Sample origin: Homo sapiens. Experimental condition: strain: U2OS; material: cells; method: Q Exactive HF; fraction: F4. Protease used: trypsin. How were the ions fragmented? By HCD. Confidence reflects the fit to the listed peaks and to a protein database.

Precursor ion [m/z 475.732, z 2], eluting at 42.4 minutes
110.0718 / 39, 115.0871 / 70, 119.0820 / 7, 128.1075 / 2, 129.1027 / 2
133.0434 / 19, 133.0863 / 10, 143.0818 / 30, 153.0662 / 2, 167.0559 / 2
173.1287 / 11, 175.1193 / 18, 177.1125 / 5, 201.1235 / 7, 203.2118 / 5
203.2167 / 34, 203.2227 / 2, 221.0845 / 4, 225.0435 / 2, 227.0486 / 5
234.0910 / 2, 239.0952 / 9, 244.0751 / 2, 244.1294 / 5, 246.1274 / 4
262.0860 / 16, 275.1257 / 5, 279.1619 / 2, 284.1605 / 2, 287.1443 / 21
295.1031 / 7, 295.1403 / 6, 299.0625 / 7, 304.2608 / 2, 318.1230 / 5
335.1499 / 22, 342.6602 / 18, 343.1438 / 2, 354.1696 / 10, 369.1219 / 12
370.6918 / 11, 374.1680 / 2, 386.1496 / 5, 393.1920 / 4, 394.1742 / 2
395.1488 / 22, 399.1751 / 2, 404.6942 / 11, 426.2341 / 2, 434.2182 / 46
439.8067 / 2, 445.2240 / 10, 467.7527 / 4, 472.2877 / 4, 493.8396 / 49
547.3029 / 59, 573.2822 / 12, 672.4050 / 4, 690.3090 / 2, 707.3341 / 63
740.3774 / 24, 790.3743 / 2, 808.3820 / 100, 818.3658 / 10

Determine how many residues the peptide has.
Peptide length = 7 residues.

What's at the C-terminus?
R, that is, arginine.

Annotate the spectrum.
175.1193 y1 +R
335.1499 y2 +C[+57.0215]
434.2182 y3 +V
547.3029 y4 +L
707.3341 y5 +C[+57.0215]
354.1696 y5++
808.3820 y6 +T
404.6942 y6++
143.0818 b1 +[+43.0058]-V
244.1294 b2 +T
318.1230 y2-NH3
690.3090 y5-NH3
790.3743 y6-H2O
386.1496 b3-H2O
115.0871 a1
234.0910 TC[+57.0215]-CO internal
244.0751 TC[+57.0215]-H2O internal
262.0860 TC[+57.0215] internal
133.0434 imm(C(cam))

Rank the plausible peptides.
[+43.0058]-VTC[+57.0215]LVC[+57.0215]R
Assignment confidence: 0.99

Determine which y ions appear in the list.
y1, y2, y3, y4, y5 and y6.